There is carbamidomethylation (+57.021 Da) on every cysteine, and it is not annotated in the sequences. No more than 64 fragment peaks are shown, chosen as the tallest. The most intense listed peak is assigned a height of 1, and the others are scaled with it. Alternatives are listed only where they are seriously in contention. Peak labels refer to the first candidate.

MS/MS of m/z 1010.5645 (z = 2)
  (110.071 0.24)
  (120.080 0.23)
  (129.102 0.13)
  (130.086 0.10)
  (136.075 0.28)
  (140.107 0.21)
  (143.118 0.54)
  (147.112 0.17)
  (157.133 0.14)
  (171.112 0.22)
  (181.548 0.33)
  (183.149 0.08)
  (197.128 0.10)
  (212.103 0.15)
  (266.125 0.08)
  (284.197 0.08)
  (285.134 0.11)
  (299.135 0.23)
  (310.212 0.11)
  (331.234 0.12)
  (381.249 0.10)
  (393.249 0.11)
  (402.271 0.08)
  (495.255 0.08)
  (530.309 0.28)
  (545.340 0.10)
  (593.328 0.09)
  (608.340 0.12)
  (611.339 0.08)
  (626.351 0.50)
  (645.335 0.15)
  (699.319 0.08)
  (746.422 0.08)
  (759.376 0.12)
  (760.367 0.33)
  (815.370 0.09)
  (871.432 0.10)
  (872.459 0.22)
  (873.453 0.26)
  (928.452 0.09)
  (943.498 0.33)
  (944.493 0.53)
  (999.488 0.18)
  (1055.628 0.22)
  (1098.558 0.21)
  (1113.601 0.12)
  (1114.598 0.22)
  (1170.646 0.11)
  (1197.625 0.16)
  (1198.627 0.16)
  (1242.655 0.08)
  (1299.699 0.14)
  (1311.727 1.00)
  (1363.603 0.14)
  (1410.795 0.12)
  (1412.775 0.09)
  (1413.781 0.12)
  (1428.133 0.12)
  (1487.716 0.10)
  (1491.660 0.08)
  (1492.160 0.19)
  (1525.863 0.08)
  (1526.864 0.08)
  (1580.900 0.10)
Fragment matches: 147.112 (y1) | 331.234 (y2) | 402.271 (y3) | 746.422 (y6) | 1055.628 (y9) | 1170.646 (y10) | 1299.699 (y11) | 1412.775 (y12) | 1525.863 (y13) | 212.103 (b2) | 299.135 (b3) | 495.255 (b5) | 608.340 (b6) | 129.102 (y1-H2O) | 130.086 (y1-NH3) | 1413.781 (y12 isotope) | 1526.864 (y13 isotope)
Best candidate: PNSPVLLEDPVLCALAK(prop)K
Reliability: 90%
Modified residues: propionylation on K17
Chemical formula: C91H154N22O27S
Cleavages seen: 11 of 17
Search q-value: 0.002
Neutral mass: 2019.114 Da
Specificity: one end was not made by the enzyme
Order not fixed by the main ion series: P1-N2, P4-V5, P10-L12, C13-L15

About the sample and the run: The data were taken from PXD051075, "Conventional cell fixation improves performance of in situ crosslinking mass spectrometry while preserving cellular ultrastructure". Organisms in this study: Escherichia coli and Homo sapiens. Sample conditions: strain: A549; material: cells; treatment: no fixation; dose: 1 mM labeling reagent; time: 30 min labeling; medium: Ham's F-12K with 10% FBS. For digestion, trypsin was used. Instrument: Orbitrap Eclipse; fragmentation: HCD.